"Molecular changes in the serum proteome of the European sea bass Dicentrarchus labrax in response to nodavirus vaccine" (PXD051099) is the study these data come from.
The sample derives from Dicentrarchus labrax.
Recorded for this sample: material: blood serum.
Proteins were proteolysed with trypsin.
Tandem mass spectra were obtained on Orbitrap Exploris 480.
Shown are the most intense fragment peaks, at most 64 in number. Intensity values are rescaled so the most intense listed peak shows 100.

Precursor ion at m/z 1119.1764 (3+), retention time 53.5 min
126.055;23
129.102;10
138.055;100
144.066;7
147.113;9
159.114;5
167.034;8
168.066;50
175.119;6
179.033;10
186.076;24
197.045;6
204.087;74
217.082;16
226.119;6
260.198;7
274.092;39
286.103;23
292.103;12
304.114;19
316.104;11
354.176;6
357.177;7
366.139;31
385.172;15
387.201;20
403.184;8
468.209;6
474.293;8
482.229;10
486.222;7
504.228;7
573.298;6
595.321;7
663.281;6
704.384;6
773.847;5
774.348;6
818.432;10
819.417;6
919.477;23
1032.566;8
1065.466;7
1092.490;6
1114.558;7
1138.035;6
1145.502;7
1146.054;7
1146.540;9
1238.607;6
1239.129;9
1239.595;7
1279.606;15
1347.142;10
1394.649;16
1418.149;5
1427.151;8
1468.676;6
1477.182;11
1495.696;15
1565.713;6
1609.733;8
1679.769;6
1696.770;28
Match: TDSVTC[Carbamidomethyl]SEGKPQQQISNTDC[Carbamidomethyl]SLTNTEDVLK
Confidence in the match: 99%
Chemical formula: C134H223N39O57S2
Calculated mass: 3354.5191 Da
Explained intensity: 35%
Backbone bonds with an ion: 18 of 29
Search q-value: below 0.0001
Observed mass: 3354.507 Da
Fragment matches: {"y1": 147.113, "y2": 260.198, "y4": 474.293, "y6": 704.384, "y7": 818.432, "y8": 919.477, "y9": 1032.566, "y12": 1394.649, "y13": 1495.696, "y14": 1609.733, "y15": 1696.770, "y20²⁺": 1146.054, "y22²⁺": 1238.607, "y26²⁺": 1477.182, "b2": 217.082, "b3": 304.114, "b4": 403.184, "b5": 504.228, "b10": 1065.466, "b14²⁺": 773.847, "y1-H2O": 129.102, "y25-NH3²⁺": 1418.149, "y26-NH3²⁺": 1468.676, "b3-H2O": 286.103, "b4-H2O": 385.172, "b5-H2O": 486.222, "internal PQQ": 354.176, "internal PQQQI": 595.321, "b14²⁺ 13C": 774.348}